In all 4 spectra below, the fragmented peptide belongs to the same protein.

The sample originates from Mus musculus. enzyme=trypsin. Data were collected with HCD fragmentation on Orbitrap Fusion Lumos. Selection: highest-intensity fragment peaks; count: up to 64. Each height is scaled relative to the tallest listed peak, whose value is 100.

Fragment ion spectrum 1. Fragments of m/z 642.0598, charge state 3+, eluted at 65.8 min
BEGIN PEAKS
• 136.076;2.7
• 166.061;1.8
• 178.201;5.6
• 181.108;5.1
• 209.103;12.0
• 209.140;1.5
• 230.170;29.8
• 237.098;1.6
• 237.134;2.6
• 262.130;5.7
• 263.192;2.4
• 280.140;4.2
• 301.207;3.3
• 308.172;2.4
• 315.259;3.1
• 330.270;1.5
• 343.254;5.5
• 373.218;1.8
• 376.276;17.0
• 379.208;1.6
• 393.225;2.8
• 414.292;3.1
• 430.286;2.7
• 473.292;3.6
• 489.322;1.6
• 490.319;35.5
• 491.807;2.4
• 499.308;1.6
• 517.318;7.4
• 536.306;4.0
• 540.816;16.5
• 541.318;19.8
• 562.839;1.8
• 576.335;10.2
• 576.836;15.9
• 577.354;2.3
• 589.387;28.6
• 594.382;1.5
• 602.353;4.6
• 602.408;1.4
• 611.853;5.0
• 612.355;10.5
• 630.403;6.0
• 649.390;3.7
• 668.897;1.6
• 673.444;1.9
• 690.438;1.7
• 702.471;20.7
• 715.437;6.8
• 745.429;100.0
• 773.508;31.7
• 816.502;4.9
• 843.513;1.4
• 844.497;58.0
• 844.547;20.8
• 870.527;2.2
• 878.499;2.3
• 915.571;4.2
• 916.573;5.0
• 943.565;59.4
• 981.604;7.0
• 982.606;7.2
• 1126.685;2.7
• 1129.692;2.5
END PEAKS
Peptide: [+229.1629]-LSSLDVVHAALVNK[+229.1629] (prob. 99%)
Peak annotations:
- int(HA-CO), 181.108
- int(HA), 209.103
- int(VH-CO), 209.140
- whole tag, 230.170
- int(VH), 237.134
- int(HAA), 280.140
- int(VHA), 308.172
- a1, 315.259
- b1, 343.254
- y1, 376.276
- int(VHAA), 379.208
- int(HAAL), 393.225
- b2, 430.286
- y2-NH3, 473.292
- a3, 489.322
- y2, 490.319
- b3-H2O, 499.308
- b3, 517.318
- b8++, 540.816
- b8++ 13C, 541.318
- b9++, 576.335
- y3, 589.387
- a4, 602.408
- b10++, 611.853
- b4, 630.403
- y4, 702.471
- b5, 745.429
- y5, 773.508
- a6, 816.502
- b6, 844.497
- y6, 844.547
- a7, 915.571
- b7, 943.565
- y7, 981.604
- y7 13C, 982.606
Probably co-isolated: [+229.1629]-ALMGLYNGQVLC[+57.0215]K[+229.1629], charge 3, m/z 642.36; its peaks: b2 414.292, y2 536.306, b4 602.353, y3 649.390, b5 715.437, b6 878.499

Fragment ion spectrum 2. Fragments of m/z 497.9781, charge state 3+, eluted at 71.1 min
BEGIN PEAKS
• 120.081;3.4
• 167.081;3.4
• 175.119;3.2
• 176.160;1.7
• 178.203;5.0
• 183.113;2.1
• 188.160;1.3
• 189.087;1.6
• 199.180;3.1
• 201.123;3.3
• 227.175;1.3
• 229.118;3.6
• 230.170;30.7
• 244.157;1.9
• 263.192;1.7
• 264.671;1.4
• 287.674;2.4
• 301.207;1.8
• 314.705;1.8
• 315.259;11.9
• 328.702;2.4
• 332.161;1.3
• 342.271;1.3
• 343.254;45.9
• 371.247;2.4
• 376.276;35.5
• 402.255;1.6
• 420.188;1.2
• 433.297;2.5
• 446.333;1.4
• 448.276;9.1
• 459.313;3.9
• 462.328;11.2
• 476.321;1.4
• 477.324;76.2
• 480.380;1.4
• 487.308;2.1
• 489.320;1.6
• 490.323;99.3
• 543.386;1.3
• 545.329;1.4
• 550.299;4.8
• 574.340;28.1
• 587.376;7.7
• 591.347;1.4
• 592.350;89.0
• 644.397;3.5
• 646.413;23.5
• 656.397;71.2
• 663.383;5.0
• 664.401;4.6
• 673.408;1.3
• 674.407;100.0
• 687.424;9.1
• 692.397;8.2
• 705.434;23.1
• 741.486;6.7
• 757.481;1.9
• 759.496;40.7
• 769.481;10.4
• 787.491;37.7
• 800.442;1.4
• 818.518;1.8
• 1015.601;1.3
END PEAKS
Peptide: [+229.1629]-LFPSLLDTK[+229.1629] (prob. 99%)
Peak annotations:
- immonium F, 120.081
- int(SL-H2O), 183.113
- int(LL-CO), 199.180
- int(SL), 201.123
- int(LL), 227.175
- int(LD), 229.118
- whole tag, 230.170
- y3-H2O++, 287.674
- a1, 315.259
- int(FPS), 332.161
- b1, 343.254
- y1, 376.276
- y2-H2O, 459.313
- a2, 462.328
- y2, 477.324
- b2, 490.323
- y3-H2O, 574.340
- b3, 587.376
- y3, 592.350
- a4, 646.413
- b4-H2O, 656.397
- b4, 674.407
- y4-H2O, 687.424
- y4, 705.434
- a5, 759.496
- b5-H2O, 769.481
- b5, 787.491
- y5, 818.518
- b7, 1015.601

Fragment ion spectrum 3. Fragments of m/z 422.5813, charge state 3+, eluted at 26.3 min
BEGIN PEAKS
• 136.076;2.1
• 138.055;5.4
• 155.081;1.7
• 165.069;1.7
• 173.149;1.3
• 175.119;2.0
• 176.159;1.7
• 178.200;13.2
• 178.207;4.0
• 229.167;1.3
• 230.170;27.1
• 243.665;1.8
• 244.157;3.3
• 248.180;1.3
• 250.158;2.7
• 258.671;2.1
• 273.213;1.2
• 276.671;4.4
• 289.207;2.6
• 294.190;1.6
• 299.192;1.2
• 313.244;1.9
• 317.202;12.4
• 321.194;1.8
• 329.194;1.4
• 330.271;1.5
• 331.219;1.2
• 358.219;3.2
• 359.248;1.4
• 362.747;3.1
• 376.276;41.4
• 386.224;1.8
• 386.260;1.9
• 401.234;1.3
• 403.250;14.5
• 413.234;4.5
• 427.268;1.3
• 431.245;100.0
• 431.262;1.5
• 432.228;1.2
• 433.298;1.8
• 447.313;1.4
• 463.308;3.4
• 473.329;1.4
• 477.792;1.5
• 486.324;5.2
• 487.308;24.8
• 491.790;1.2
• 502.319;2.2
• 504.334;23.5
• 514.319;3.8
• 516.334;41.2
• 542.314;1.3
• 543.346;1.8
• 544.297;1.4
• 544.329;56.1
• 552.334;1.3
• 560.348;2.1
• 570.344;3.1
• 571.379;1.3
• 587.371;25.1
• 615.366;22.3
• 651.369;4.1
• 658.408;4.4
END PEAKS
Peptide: [+229.1629]-SNIAM[+15.9949]QK[+229.1629] (prob. 99%)
Peak annotations:
- whole tag, 230.170
- y2-NH3++, 244.157
- a1, 289.207
- b1, 317.202
- y1-NH3, 359.248
- y1, 376.276
- a2, 403.250
- b2-H2O, 413.234
- b2, 431.245
- y2-H2O, 486.324
- y2-NH3, 487.308
- y2, 504.334
- a3, 516.334
- b3, 544.329
- a4, 587.371
- b4, 615.366
- y3, 651.369
- y4-CH4SO, 658.408

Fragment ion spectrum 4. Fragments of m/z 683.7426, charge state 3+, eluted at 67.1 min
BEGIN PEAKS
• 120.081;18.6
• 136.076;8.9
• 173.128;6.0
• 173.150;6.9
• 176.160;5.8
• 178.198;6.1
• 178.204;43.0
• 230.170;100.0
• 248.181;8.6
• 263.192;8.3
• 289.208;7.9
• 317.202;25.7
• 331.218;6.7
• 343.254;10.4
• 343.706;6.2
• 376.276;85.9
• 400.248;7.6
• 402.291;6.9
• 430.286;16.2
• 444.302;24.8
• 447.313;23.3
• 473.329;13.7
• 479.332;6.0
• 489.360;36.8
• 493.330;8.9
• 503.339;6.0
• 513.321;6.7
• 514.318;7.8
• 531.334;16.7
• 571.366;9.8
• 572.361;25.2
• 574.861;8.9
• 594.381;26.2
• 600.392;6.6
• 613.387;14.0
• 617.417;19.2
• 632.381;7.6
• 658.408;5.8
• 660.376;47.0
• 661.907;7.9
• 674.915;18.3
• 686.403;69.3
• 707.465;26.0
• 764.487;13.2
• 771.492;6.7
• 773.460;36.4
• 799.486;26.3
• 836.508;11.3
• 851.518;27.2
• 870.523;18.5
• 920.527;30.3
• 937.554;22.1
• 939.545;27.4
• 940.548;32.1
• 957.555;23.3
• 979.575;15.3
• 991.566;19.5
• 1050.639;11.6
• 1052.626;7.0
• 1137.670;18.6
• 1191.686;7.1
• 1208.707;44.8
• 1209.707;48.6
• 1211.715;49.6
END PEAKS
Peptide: [+229.1629]-TIQNLASIQSFQIK[+229.1629] (prob. 99%)
Peak annotations:
- immonium F, 120.081
- whole tag, 230.170
- b1, 331.218
- y1, 376.276
- b2, 444.302
- y2, 489.360
- b3, 572.361
- y3-NH3, 600.392
- y3, 617.417
- a4, 658.408
- b4, 686.403
- y4, 764.487
- a5, 771.492
- b5, 799.486
- y5, 851.518
- b6, 870.523
- b7-H2O, 939.545
- b7-H2O 13C, 940.548
- b7, 957.555
- y6, 979.575
- b8-H2O, 1052.626

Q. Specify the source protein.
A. Glycine N-acyltransferase (Glyat, Q91XE0).

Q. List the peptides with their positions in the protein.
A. TIQNLASIQSFQIK (114-127), LFPSLLDTK (143-151), LSSLDVVHAALVNK (170-183), SNIAMQK (268-274).

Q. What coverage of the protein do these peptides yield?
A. They cover 44 of 296 residues (15%).